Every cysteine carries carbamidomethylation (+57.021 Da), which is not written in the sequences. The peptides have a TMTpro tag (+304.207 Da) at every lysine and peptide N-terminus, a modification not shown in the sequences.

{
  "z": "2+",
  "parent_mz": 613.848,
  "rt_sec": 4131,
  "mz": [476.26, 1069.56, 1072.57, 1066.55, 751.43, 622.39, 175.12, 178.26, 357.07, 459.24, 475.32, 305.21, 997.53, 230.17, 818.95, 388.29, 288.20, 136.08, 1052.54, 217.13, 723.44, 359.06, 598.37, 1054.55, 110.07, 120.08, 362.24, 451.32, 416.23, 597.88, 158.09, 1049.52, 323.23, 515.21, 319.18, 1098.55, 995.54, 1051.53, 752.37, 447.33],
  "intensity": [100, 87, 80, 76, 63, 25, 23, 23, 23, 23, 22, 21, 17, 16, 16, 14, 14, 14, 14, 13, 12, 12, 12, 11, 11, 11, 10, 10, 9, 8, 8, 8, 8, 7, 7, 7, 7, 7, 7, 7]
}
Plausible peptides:
1. GIFEPFGR, 0.99
Modified residues: only the fixed ones
Backbone bonds with an ion: 5 of 7
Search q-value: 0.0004
Protein match: RNA-binding protein 39 (Rbm39, Q8VH51)
Species: Mus musculus
Stretches of unproven order: P5-G7
Matched peaks: 120.08 -> immonium F, 158.09 -> y1-NH3, 175.12 -> y1, 305.21 -> tag ion, 362.24 -> b1, 447.33 -> a2, 459.24 -> y4-NH3, 475.32 -> b2, 476.26 -> y4, 622.39 -> b3, 723.44 -> a4, 751.43 -> b4, 752.37 -> y6

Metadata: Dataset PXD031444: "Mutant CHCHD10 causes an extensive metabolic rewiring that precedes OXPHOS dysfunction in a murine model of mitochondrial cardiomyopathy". This sample is of Mus musculus origin. Sample details: material: heart. Protein cleavage by trypsin. Acquisition: HCD on Orbitrap Fusion Lumos.